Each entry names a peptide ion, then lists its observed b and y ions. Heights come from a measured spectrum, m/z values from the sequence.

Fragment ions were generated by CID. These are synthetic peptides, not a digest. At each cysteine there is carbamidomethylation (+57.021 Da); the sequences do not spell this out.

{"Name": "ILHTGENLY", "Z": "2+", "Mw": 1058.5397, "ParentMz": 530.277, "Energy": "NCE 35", "mz_values": [182.0812, 227.1754, 295.1652, 364.2343, 383.1981, 409.2082, 417.1931, 439.7402, 465.2820, 538.2507, 651.3461, 696.3199, 765.3890, 833.3788, 878.4730], "intensity_values": [310, 10, 70, 50, 70, 30, 100, 550, 30, 30, 90, 40, 240, 30, 1000], "label": ["y1", "b2", "y2", "b3", "b7++", "y3", "y7++", "b8++", "b4", "y4", "b6", "y6", "b7", "y7", "b8"]}

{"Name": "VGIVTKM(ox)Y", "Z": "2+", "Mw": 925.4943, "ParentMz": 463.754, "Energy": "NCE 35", "mz_values": [157.0972, 182.0812, 270.1812, 329.1166, 369.2496, 373.2175, 385.7095, 414.2202, 457.2115, 470.2973, 558.2592, 598.3923, 657.3276, 745.4277, 770.4117, 827.4332], "intensity_values": [60, 140, 410, 210, 220, 110, 250, 20, 120, 30, 890, 140, 1000, 230, 180, 190], "label": ["b2", "y1", "b3", "y2", "b4", "b7++", "y6++", "y7++", "y3", "b5", "y4", "b6", "y5", "b7", "y6", "y7"]}

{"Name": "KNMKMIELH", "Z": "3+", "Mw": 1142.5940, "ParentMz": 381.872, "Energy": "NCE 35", "mz_values": [156.0768, 187.5965, 199.6053, 243.1452, 251.6440, 256.1474, 269.1608, 317.1642, 321.6676, 373.7062, 374.1856, 385.7151, 398.2034, 438.2275, 451.2354, 494.7696, 502.2806, 508.2568, 511.2875, 633.3211, 642.3279, 746.4052, 770.4229], "intensity_values": [320, 120, 20, 60, 60, 90, 270, 80, 430, 200, 80, 20, 290, 80, 260, 70, 260, 1000, 550, 20, 220, 20, 50], "label": ["y1", "b3++", "y3++", "b2", "b4++", "y4++", "y2", "b5++", "y5++", "b6++", "b3", "y6++", "y3", "b7++", "y7++", "b8++", "b4", "y8++", "y4", "b5", "y5", "b6", "y6"]}

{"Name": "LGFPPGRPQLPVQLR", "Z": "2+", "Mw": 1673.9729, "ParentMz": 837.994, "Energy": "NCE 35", "mz_values": [288.2030, 318.1812, 363.2083, 411.7347, 415.2340, 416.2616, 427.2664, 475.7927, 512.2867, 515.3300, 532.3060, 553.8433, 569.3082, 582.3540, 612.3828, 630.3666, 679.4068, 694.3959, 725.4093, 750.9379, 752.9410, 781.4517, 822.4621, 853.5254, 950.5782, 1063.6047, 1160.6575, 1163.7008, 1259.7260, 1260.7535, 1387.7844, 1500.8685], "intensity_values": [28, 28, 28, 28, 28, 42, 14, 28, 28, 14, 28, 42, 42, 42, 211, 56, 521, 70, 380, 85, 169, 85, 70, 14, 1000, 239, 14, 14, 113, 70, 85, 197], "label": ["y2", "b3", "b7++", "b8++", "b4", "y3", "y7++", "y8++", "b5", "y4", "b10++", "y9++", "b6", "y10++", "y5", "b12++", "y12++", "b13++", "b7", "b14++", "y13++", "y14++", "b8", "y7", "y8", "b10", "b11", "y10", "b12", "y11", "b13", "b14"]}

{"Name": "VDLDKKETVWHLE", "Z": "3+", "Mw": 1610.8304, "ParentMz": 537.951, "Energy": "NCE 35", "mz_values": [215.1026, 261.1445, 328.1867, 342.1792, 350.2054, 392.7030, 398.2034, 414.7267, 443.2137, 457.2243, 465.2505, 514.7848, 521.2719, 571.3086, 584.2827, 585.3193, 607.8244, 642.8328, 676.3539, 683.3511, 699.4036, 732.8959, 756.8883, 784.3988, 828.4462, 913.4414, 929.4938, 1041.5364], "intensity_values": [110, 80, 20, 20, 20, 20, 50, 80, 80, 20, 40, 40, 80, 20, 180, 280, 10, 150, 360, 160, 1000, 200, 760, 70, 20, 40, 50, 20], "label": ["b2", "y2", "b3", "y5++", "b6++", "y6++", "y3", "b7++", "b4", "y7++", "b8++", "b9++", "y8++", "b5", "y4", "y9++", "b10++", "y10++", "b11++", "y5", "b6", "b12++", "y12++", "y6", "b7", "y7", "b8", "y8"]}